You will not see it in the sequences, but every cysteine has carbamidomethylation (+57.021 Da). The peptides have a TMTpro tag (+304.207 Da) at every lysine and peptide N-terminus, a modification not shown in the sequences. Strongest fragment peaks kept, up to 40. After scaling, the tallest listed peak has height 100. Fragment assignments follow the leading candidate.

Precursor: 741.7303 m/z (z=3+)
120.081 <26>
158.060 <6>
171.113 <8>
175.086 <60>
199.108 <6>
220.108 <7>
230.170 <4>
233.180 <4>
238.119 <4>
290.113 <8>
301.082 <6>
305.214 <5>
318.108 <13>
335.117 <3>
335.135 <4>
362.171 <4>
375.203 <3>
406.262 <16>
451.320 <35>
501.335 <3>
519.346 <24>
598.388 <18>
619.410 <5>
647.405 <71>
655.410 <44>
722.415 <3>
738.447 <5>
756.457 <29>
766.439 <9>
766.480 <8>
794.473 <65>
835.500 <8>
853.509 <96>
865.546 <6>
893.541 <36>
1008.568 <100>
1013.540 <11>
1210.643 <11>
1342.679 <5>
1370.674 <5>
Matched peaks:
m/z 120.081: immonium F
m/z 171.113: internal-PT-CO
m/z 199.108: internal-PT
m/z 290.113: internal-DW(ox)-CO
m/z 305.214: tag ion
m/z 318.108: internal-DW(ox)
m/z 362.171: internal-FVD
m/z 375.203: internal-QFV
m/z 406.262: b1
m/z 451.320: y1
m/z 501.335: b2-H2O
m/z 519.346: b2
m/z 598.388: y2
m/z 619.410: a3
m/z 647.405: b3
m/z 655.410: y3
m/z 738.447: y4-H2O
m/z 756.457: y4
m/z 766.480: a4
m/z 794.473: b4
m/z 835.500: y5-H2O
m/z 853.509: y5
m/z 865.546: a5
m/z 893.541: b5
m/z 1008.568: b6
m/z 1013.540: y6
m/z 1210.643: b7
m/z 1342.679: a8
m/z 1370.674: b8
ID: TIQFVDW(ox)CPTGFK 90%
Modifications: oxidation on W7
Formula: C91[13C]14H157N19[15N]4O27S
Cleavages seen: 12 of 12
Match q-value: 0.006
Residues whose order the peaks leave open: none

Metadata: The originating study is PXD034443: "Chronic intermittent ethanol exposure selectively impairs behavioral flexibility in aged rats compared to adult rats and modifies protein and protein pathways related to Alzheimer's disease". The origin of the sample is Rattus norvegicus. Sample details: material: hippocampus; time: young adult (8 weeks old at start); tmt mix: ethanol gavage and water gavage rats; fraction: 13. Cleaved with trypsin. Recorded on Q Exactive HF.